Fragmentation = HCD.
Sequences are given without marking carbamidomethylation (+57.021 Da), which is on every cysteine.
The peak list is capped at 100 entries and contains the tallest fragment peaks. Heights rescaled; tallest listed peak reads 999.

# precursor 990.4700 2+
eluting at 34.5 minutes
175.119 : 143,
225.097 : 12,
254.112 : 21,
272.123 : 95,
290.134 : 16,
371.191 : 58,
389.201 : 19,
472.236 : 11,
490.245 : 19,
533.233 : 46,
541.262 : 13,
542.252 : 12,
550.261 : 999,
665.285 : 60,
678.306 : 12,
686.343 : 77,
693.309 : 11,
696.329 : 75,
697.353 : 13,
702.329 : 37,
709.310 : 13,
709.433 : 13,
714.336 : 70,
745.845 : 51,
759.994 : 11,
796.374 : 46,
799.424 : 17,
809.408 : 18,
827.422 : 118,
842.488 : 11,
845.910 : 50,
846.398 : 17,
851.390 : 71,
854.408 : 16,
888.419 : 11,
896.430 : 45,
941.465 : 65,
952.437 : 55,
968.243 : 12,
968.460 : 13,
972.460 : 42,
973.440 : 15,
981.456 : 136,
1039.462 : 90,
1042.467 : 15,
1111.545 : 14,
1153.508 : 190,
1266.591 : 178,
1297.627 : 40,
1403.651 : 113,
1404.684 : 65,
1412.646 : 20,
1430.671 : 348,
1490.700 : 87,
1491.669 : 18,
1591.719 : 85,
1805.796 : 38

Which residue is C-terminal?
R = arginine.

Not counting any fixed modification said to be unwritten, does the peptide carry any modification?
No.

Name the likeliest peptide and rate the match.
STTVTSHLNSTSVDPYDR
Reliability: 99%

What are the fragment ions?
y1+ +R = 175.12 | y4+ +PYD = 550.26 | y5+ +D = 665.29 | y7+ +SV = 851.39 | y8+ +T = 952.44 | y9+ +S = 1039.46 | y10+ +N = 1153.51 | y11+ +L = 1266.59 | y12+ +H = 1403.65 | y12++ = 702.33 | y13+ +S = 1490.70 | y13++ = 745.85 | y14+ +T = 1591.72 | y14++ = 796.37 | y16++ +TV = 896.43 | b3+ +STT = 290.13 | b4+ +V = 389.20 | b5+ +T = 490.25 | b7+ +SH = 714.34 | b8+ +L = 827.42 | b9+ +N = 941.47 | b14+ = 1430.67 | b17+ +PYD = 1805.80 | y4-NH3+ = 533.23 | b3-H2O+ = 272.12 | b4-H2O+ = 371.19 | b5-H2O+ = 472.24 | b7-H2O+ = 696.33 | b8-H2O+ = 809.41 | b11-H2O+ = 1111.55 | b13-H2O+ = 1297.63 | b14-H2O+ = 1412.65 | a7+ = 686.34 | a8+ = 799.42 | parent-H2O++ = 981.46 | int SH = 225.10

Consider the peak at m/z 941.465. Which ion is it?
The peak at m/z 941.465 is assigned to b9+, which represents the first 9 residues (STTVTSHLN), charge 1+.

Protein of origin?
RNA-binding protein 4B (RBM4B, Q9BQ04), residues 256 to 273.

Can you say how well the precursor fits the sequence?
The deviation from the calculated m/z of 990.4689 is +1.1 ppm.

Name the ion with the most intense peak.
The peak at m/z 550.261 is assigned to y4+, which represents the last 4 residues (PYDR), charge 1+.